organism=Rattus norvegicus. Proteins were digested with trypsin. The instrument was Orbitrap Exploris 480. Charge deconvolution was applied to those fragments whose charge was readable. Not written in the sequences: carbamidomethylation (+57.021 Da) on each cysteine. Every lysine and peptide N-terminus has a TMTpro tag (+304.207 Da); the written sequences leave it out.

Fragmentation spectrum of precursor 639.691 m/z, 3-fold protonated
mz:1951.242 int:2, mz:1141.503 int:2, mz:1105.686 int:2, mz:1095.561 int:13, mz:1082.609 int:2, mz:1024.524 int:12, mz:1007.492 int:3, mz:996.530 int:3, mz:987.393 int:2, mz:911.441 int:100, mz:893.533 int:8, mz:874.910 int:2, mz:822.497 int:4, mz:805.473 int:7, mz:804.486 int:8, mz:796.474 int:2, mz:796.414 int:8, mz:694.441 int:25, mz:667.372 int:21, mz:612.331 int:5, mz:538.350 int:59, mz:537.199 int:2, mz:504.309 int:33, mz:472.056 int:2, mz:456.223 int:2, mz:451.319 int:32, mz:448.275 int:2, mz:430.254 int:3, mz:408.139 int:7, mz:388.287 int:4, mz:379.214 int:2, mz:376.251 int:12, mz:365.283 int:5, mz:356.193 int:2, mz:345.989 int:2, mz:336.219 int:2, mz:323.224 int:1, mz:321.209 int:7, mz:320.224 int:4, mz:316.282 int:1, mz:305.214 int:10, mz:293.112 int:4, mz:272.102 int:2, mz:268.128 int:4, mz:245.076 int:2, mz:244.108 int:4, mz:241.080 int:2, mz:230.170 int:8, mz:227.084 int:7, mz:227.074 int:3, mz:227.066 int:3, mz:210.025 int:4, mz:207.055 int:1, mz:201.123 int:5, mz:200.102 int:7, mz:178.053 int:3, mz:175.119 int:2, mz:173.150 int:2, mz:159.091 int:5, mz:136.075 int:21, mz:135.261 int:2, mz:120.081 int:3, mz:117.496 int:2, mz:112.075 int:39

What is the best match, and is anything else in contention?
AQYEDIAQRSK
Confidence: highly likely

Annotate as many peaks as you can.
imm(Y) 136.075 | int. AQ 200.102 | int. ED-H2O 227.066 | int. ED 245.076 | int. YE 293.112 | intact tag 305.214 | b1 376.251 | int. YED 408.139 | y1 451.319 | b2 504.309 | y2 538.350 | b3 667.372 | b4 796.414 | b5 911.441 | a6 996.530 | b6-NH3 1007.492 | b6 1024.524 | b7 1095.561

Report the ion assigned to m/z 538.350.
m/z 538.350, ion y2, the last 2 residues (SK), charge 1+.